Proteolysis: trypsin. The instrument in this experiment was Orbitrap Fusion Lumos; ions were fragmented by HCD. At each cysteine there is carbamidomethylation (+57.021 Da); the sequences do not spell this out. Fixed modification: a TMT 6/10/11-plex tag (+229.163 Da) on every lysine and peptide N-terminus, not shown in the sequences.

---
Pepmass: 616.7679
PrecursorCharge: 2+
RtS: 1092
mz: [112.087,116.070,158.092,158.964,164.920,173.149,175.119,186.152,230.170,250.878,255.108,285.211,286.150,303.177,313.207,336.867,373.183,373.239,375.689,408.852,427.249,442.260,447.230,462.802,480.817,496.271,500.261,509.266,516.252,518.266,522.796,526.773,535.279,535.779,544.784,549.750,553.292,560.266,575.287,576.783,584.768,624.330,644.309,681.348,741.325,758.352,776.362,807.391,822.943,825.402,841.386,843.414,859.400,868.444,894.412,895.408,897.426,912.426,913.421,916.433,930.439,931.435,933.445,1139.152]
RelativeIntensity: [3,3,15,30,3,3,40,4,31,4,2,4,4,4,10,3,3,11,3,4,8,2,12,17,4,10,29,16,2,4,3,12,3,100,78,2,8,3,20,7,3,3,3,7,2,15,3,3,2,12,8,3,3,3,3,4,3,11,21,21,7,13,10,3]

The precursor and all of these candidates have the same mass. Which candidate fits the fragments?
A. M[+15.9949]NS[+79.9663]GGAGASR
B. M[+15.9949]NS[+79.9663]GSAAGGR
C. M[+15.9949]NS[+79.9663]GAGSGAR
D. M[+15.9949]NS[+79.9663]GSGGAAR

Choice C (M[+15.9949]NS[+79.9663]GAGSGAR).

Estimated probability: 0.99
Interpreted peaks: 112.087 [R-NH3 immonium], 158.092 [y1-NH3], 175.119 [y1], 230.170 [intact tag], 286.150 [y3-NH3], 303.177 [y3], 373.183 [y4-NH3], 427.249 [b2-CH4SO], 447.230 [y5], 500.261 [y6-H2O], 518.266 [y6], 560.266 [b3-H3PO4], 575.287 [y7], 584.768 [precursor-CH4SO++], 644.309 [y8-H3PO4], 758.352 [y9-H3PO4]